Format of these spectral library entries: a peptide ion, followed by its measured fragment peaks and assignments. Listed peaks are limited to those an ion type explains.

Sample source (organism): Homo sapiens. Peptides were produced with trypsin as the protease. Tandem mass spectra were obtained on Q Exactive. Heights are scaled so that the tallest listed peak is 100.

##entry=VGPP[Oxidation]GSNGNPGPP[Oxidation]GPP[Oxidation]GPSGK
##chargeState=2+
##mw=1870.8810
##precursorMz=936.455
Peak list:
127.087 | 34 [int. GP-CO]
129.103 | 14 [a2]
143.082 | 4 [int. P[Oxidation]G-CO]
147.114 | 5 [y1]
155.082 | 22 [int. GP]
157.098 | 6 [b2]
171.077 | 19 [int. P[Oxidation]G]
204.135 | 13 [y2]
211.109 | 8 [int. PP[Oxidation]]
268.131 | 21 [int. GPP[Oxidation]]
325.152 | 8 [int. GPP[Oxidation]G]
355.162 | 9 [int. PP[Oxidation]GS]
388.221 | 21 [y4]
422.206 | 15 [int. PGPP[Oxidation]G]
445.243 | 11 [y5]
469.207 | 9 [int. PP[Oxidation]GSN]
526.228 | 9 [int. PP[Oxidation]GSNG]
535.253 | 6 [int. PP[Oxidation]GPP[Oxidation]G]
540.280 | 7 [y6-H2O]
543.219 | 5 [int. P[Oxidation]GSNGN]
558.292 | 35 [y6]
637.333 | 7 [y7-H2O]
655.345 | 71 [y7]
712.366 | 24 [y8]
779.336 | 10 [b9-NH3]
796.362 | 6 [b9]
825.414 | 35 [y9]
849.397 | 5 [y19-H2O++]
858.404 | 45 [y19++]
858.907 | 62 [y19++ 13C]
904.457 | 5 [y10-H2O]
922.468 | 86 [y10]
979.488 | 22 [y11]
1076.542 | 100 [y12]
1247.599 | 8 [y14]
1505.701 | 4 [y17]
1618.742 | 11 [y18]
1619.756 | 14 [y18 13C]
Estimated confidence: strong, 85%